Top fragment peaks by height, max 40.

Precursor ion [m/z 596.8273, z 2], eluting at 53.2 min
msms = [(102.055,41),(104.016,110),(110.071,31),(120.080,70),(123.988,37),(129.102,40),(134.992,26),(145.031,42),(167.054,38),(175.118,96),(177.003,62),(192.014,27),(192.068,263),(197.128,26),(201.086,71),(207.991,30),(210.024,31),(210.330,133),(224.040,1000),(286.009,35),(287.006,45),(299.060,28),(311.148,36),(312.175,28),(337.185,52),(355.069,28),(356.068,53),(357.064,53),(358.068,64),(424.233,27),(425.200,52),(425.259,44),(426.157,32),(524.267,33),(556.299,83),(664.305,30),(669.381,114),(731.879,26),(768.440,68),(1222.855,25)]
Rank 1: (-17.03)-QLAEVLMLHR (confidence 99%)
PTMs: cyclisation to pyroglutamate on the N-terminus; Molecular formula: C53H89N15O14S; Calculated monoisotopic mass: 1191.6434 Da; Mass error: -2.8 ppm; Bond coverage: 6 of 9; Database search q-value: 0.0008; Observed mass: 1191.640 Da; Residues the ladder does not order: Q1-E4
Labelled peaks: 102.055 -> immonium E; 110.071 -> immonium H; 175.118 -> y1; 197.128 -> a2; 312.175 -> y2; 425.200 -> b4; 425.259 -> y3; 524.267 -> b5; 556.299 -> y4; 669.381 -> y5

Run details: The protease here was trypsin. Instrument used: Q Exactive HF.